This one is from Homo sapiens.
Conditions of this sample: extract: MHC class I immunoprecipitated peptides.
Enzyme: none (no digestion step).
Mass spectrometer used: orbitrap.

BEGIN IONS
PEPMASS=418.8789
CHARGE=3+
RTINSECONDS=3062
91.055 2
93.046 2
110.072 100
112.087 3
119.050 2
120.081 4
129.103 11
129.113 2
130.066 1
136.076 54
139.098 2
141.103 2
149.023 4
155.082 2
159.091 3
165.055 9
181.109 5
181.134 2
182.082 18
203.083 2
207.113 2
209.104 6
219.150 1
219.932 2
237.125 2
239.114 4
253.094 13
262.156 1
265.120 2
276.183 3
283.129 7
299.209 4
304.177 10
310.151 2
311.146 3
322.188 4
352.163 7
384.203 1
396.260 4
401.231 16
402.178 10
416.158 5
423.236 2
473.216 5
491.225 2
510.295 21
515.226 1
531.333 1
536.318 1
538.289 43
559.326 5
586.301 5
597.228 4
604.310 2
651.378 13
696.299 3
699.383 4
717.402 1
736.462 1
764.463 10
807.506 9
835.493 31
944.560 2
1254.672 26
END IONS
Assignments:
182.082  y1 +Y
597.228  y4 +DHY
696.299  y5 +V
299.209  b3 +KLG
396.260  b4 +P
559.326  b5 +Y
141.103  b3-H2O^2
531.333  a5
352.163  int(VDH)
416.158  int(DHY)
515.226  int(YVDH)
110.072  imm(H)
136.076  imm(Y)
Candidates:
#1 KLGPYVDHYY	99%
Modifications: none
Calculated monoisotopic mass: 1253.6081 Da
Intensity explained: 39%
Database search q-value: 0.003
Source protein: Anaphase-promoting complex subunit 1 (ANAPC1, Q9H1A4)
Taxon: Homo sapiens
Precursor neutral mass: 1253.615 Da
Likely also present: RFPHLLAHTY (3+), giving y2 283.129, b2 304.177, b3 401.231, y4 491.225, b4 538.289, y5 604.310, b5 651.378, b6 764.463, b7 835.493